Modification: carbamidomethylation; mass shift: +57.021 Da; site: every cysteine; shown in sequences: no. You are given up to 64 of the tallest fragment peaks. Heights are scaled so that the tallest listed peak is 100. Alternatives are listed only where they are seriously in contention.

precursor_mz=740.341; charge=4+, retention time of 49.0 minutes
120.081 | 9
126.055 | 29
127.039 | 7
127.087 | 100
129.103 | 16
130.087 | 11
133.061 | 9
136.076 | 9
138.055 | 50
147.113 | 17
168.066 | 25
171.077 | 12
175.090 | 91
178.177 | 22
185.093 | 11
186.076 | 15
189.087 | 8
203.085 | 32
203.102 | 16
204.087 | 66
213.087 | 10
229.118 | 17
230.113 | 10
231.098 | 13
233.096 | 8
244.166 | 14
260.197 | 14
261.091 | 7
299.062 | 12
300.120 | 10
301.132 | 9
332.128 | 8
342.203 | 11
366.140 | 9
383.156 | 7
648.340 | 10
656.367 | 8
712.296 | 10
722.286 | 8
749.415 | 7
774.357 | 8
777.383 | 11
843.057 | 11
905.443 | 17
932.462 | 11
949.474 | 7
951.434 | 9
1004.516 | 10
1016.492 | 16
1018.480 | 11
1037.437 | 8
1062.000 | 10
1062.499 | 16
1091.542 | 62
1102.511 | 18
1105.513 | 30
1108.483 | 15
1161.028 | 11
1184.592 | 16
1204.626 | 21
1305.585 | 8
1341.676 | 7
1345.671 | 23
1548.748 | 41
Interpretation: AMETSTQSSGDHQEQHISVQEMQELK [0.99]
Monoisotopic mass: 2957.3131 Da | Organism: Mus musculus | Order not fixed by the main ion series: A1-M2, T4-Q7, G10-D11, H12-Q15, M22-E24
Assigned peaks:
120.081 | 9 <n/a>
126.055 | 29 <n/a>
127.039 | 7 <n/a>
127.087 | 100 <n/a>
129.103 | 16 <y1-H2O>
130.087 | 11 <y1-NH3>
133.061 | 9 <n/a>
136.076 | 9 <n/a>
138.055 | 50 <n/a>
147.113 | 17 <y1>
168.066 | 25 <n/a>
171.077 | 12 <n/a>
175.090 | 91 <a2>
178.177 | 22 <n/a>
185.093 | 11 <n/a>
186.076 | 15 <n/a>
189.087 | 8 <n/a>
203.085 | 32 <b2>
203.102 | 16 <n/a>
204.087 | 66 <n/a>
213.087 | 10 <n/a>
229.118 | 17 <n/a>
230.113 | 10 <n/a>
231.098 | 13 <n/a>
233.096 | 8 <n/a>
244.166 | 14 <n/a>
260.197 | 14 <y2>
261.091 | 7 <n/a>
299.062 | 12 <n/a>
300.120 | 10 <n/a>
301.132 | 9 <n/a>
332.128 | 8 <b3>
342.203 | 11 <n/a>
366.140 | 9 <n/a>
383.156 | 7 <n/a>
648.340 | 10 <y5>
656.367 | 8 <n/a>
712.296 | 10 <n/a>
722.286 | 8 <n/a>
749.415 | 7 <n/a>
774.357 | 8 <n/a>
777.383 | 11 <y6>
843.057 | 11 <n/a>
905.443 | 17 <y7>
932.462 | 11 <y15²⁺>
949.474 | 7 <n/a>
951.434 | 9 <n/a>
1004.516 | 10 <y8>
1016.492 | 16 <n/a>
1018.480 | 11 <y17²⁺>
1037.437 | 8 <n/a>
1062.000 | 10 <y18²⁺>
1062.499 | 16 <y18²⁺ iso1>
1091.542 | 62 <y9>
1102.511 | 18 <n/a>
1105.513 | 30 <y19²⁺>
1108.483 | 15 <n/a>
1161.028 | 11 <y20-NH3²⁺>
1184.592 | 16 <n/a>
1204.626 | 21 <y10>
1305.585 | 8 <y23-NH3²⁺>
1341.676 | 7 <y11>
1345.671 | 23 <n/a>
1548.748 | 41 <n/a>

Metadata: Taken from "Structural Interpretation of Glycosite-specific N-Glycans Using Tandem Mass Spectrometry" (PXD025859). Conditions of this sample: organism: Mus musculus; material: brain; treatment: hexosaminidase. Digest: trypsin. Fragmentation: HCD; instrument: Orbitrap Fusion Lumos.